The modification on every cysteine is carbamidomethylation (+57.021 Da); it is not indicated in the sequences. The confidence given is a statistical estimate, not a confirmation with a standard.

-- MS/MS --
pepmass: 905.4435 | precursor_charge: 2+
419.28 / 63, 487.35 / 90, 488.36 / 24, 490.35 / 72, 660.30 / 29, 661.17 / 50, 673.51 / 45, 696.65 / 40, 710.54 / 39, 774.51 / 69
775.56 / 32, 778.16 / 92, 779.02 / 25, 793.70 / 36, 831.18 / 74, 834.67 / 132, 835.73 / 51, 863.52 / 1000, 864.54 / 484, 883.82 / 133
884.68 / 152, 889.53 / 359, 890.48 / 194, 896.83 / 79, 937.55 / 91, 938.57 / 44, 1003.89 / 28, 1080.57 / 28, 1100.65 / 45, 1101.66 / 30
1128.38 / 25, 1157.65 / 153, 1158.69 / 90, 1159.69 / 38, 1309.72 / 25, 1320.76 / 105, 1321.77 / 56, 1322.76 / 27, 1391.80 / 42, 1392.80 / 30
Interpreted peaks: 487.35 (y4); 673.51 (y6); 774.51 (y7); 937.55 (y8); 1100.65 (y9); 1157.65 (y10); 1320.76 (y11); 1391.80 (y12); 696.65 (y12(2+)); 778.16 (y13(2+)); 834.67 (y14(2+)); 419.28 (b3); 490.35 (b4); 710.54 (b6); 488.36 (y4 iso1); 775.56 (y7 iso1); 938.57 (y8 iso1); 1101.66 (y9 iso1); 1158.69 (y10 iso1); 1321.77 (y11 iso1)
Best hit: (carb)-VLYAYGYYTGEPSKR (prob. 90%)
Modified residues: carbamylation on the N-terminus
Calculated mass: 1808.8733 Da
Mass error: -0.5 ppm
Explained intensity: 32%
Cleavages seen: 10 of 14
Source protein: Glutathione S-transferase 3, mitochondrial (MGST3, O14880)
Organism: Homo sapiens
Residues the ladder does not order: G10-E11, P12-R15

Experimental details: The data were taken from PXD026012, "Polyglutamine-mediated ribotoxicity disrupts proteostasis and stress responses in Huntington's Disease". The study covers Homo sapiens and Mus musculus. Sample conditions: method: CID, ion trap MS/MS peak list (MaxQuant). Protein cleavage by trypsin. Low-resolution MS/MS; allow 0.5 m/z on fragment masses.